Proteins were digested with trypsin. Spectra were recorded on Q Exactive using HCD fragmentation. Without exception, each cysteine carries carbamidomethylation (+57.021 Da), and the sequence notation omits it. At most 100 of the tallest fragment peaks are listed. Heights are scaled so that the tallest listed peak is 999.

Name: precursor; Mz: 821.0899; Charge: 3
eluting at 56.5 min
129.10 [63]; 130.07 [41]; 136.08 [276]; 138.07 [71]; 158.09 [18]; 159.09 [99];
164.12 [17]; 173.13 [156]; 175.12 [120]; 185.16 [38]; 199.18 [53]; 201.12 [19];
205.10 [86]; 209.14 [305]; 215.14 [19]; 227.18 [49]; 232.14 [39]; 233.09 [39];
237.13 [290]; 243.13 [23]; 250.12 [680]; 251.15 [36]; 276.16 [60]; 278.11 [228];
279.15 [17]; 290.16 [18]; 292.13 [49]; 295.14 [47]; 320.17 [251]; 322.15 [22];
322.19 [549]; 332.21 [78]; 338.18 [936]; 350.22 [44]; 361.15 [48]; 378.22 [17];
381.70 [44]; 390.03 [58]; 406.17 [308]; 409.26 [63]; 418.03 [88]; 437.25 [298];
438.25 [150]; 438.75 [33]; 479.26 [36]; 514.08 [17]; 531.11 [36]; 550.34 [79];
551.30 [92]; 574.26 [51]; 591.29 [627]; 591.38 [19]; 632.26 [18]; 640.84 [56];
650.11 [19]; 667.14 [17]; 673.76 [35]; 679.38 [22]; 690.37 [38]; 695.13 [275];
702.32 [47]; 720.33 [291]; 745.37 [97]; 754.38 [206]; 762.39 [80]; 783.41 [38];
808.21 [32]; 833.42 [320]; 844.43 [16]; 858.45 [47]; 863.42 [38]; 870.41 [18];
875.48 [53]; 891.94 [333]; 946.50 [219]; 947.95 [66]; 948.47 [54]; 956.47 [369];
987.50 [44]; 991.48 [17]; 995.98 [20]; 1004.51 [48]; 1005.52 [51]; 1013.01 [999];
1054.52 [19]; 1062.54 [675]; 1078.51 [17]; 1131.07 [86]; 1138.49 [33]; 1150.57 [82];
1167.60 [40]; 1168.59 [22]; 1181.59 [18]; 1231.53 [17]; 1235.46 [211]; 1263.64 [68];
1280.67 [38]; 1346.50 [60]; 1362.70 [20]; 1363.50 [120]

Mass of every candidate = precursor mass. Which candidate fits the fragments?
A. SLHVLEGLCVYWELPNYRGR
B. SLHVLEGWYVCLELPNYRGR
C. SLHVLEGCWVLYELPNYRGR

Result: C, SLHVLEGCWVLYELPNYRGR. Ion matches (b and y): 20 for A, 20 for B and 26 for C.

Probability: 99%
Explained peaks:
136.08: immonium Y
158.09: y1-NH3
159.09: immonium W
173.13: a2
175.12: y1
201.12: b2
209.14: internal-HV-CO
215.14: internal-LE-CO
232.14: y2
237.13: internal-HV
243.13: internal-LE
250.12: internal-NY-CO
251.15: internal-LH
276.16: y4²⁺
278.11: internal-NY
320.17: b3-H2O
338.18: b3
350.22: internal-LHV
381.70: y6²⁺
409.26: a4
437.25: b4
438.25: y7²⁺
479.26: internal-HVLE
550.34: b5
551.30: y4
591.29: b10²⁺
640.84: y10²⁺
679.38: b6
690.37: y11²⁺
745.37: y6-NH3
754.38: y18³⁺
762.39: y6
783.41: y12²⁺
858.45: y7-NH3
863.42: y13²⁺
875.48: y7
891.94: y14²⁺
947.95: y15-NH3²⁺
956.47: y15²⁺
987.50: y8-NH3
1013.01: y16²⁺
1062.54: y17²⁺
1131.07: y18²⁺
1150.57: y9-NH3
1167.60: y9
1181.59: b10
1263.64: y10-NH3
1280.67: y10
1362.70: y11-NH3